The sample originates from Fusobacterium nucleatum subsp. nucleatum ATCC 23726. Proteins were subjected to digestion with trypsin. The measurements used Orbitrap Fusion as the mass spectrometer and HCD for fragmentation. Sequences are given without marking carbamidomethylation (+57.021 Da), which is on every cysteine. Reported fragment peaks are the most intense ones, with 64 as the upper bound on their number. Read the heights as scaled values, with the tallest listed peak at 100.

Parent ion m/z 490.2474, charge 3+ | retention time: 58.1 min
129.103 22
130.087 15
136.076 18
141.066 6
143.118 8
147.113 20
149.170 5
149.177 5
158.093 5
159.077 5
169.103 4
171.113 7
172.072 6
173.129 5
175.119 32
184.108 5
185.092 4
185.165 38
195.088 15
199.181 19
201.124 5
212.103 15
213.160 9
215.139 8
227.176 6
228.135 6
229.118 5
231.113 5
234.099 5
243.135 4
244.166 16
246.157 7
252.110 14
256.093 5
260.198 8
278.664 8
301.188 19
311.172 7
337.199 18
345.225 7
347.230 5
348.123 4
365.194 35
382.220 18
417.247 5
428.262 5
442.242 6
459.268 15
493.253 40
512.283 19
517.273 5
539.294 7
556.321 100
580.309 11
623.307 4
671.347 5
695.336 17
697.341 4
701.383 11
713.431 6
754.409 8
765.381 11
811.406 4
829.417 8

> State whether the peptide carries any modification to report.
No, there is none to report.

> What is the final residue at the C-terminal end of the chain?
It is arginine (R).

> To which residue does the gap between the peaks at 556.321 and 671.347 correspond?
The separation is 115.026, consistent with aspartate (D) at residue mass 115.027.

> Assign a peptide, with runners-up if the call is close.
- HGGIQFGTDPNVAR	99%

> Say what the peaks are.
{"141.07": "internal-GT-H2O", "143.12": "internal-GI-CO", "158.09": "y1-NH3", "159.08": "internal-GT", "171.11": "internal-GI", "175.12": "y1", "184.11": "internal-PN-CO", "195.09": "b2", "212.10": "internal-PN", "228.14": "internal-GGI", "234.10": "b3-H2O", "246.16": "y2", "252.11": "b3", "278.66": "y5²⁺", "311.17": "internal-PNV", "337.20": "a4", "345.23": "y3", "365.19": "b4", "442.24": "y4-NH3", "459.27": "y4", "493.25": "b5", "539.29": "y5-NH3", "556.32": "y5", "671.35": "y6", "697.34": "b7", "811.41": "y8-H2O", "829.42": "y8"}